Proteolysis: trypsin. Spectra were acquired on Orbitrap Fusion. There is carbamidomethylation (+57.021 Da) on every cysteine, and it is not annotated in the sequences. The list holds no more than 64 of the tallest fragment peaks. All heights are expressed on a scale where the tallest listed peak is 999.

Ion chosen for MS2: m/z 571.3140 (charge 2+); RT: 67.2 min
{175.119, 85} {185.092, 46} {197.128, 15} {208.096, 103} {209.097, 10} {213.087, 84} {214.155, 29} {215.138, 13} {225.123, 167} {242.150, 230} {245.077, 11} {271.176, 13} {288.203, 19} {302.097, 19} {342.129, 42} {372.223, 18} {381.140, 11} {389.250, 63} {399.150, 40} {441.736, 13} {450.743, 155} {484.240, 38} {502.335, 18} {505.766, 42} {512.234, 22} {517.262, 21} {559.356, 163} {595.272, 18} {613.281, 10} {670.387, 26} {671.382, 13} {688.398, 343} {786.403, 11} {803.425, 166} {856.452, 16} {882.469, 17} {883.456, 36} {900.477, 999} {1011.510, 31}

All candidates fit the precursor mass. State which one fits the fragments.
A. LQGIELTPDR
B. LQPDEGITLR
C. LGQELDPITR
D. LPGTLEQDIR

Answer: B

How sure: confident, 99%
Labelled peaks: y1+ +R = 175.119, y2+ +L = 288.203, y3+ +T = 389.250, y4+ +I = 502.335, y5+ +G = 559.356, y6+ +E = 688.398, y7+ +D = 803.425, y8+ +P = 900.477, y8++ = 450.743, b2+ +LQ = 242.150, y2-NH3+ = 271.176, y3-NH3+ = 372.223, y6-H2O+ = 670.387, y7-NH3+ = 786.403, y8-H2O+ = 882.469, y8-NH3+ = 883.456, y8-H2O++ = 441.736, y9-NH3+ = 1011.510, y9-H2O++ = 505.766, b2-NH3+ = 225.123, a2+ = 214.155, internal PD-CO = 185.092, internal IT-H2O = 197.128, internal PD = 213.087, internal IT = 215.138, internal DE = 245.077, internal DEG = 302.097, internal PDE = 342.129, internal PDEG = 399.150, internal PDEGI = 512.234, internal PDEGIT = 613.281